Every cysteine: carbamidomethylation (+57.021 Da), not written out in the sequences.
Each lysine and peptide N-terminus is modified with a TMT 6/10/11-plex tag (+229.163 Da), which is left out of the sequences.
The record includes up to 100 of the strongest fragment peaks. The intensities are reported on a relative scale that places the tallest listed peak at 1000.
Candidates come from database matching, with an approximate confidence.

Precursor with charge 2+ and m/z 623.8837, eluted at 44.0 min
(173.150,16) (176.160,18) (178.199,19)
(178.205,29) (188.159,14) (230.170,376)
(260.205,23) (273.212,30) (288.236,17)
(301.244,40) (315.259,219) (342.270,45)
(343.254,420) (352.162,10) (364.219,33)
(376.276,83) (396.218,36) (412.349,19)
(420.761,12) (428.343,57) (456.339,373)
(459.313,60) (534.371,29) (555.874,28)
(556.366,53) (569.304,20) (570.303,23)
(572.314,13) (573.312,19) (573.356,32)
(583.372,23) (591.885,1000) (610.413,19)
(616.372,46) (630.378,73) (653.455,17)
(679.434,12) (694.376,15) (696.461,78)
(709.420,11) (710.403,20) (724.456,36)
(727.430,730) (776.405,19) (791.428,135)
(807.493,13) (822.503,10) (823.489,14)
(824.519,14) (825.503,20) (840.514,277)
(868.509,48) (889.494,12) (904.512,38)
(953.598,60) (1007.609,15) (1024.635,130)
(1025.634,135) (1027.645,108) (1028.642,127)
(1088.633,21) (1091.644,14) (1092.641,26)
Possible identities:
1) ILPGNM[Oxidation]K (confidence 99%)
Mods: oxidation on M6
Monoisotopic mass: 1245.7521 Da
Precursor error: +0.6 ppm
Explained intensity: 75%
Bond coverage: 6 of 6
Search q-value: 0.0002
From protein: Alanine--tRNA ligase, cytoplasmic (Aars1, Q8BGQ7)
Organism: Mus musculus
Observed mass: 1245.753 Da
Identified fragments:
cleaved tag	230.170
a(1)	315.259
b(1)	343.254
y(5)-64^2	364.219
y(1)	376.276
y(5)^2	396.218
a(2)	428.343
b(2)	456.339
y(2)-64	459.313
y(3)-64	573.356
prec-64^2	591.885
b(4)	610.413
y(4)-64	630.378
y(4)	694.376
a(5)	696.461
b(5)	724.456
y(5)-64	727.430
y(5)	791.428
b(6)-64	807.493
y(6)-64	840.514
y(6)	904.512

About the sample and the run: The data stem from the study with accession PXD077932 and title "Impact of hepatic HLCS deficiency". This one is from Mus musculus. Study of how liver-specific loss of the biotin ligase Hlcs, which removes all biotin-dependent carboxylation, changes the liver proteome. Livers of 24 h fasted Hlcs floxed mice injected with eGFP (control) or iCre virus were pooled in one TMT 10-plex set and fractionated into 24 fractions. Recorded for this sample: run type: fraction series; material: liver; genotype: Hlcs floxed; time: 24 h fasted; tmt mix: eGFP-injected control and iCre-injected Hlcs liver knockout; fraction: 11. Proteolytic enzyme: trypsin. These are HCD spectra acquired on Orbitrap Fusion Lumos.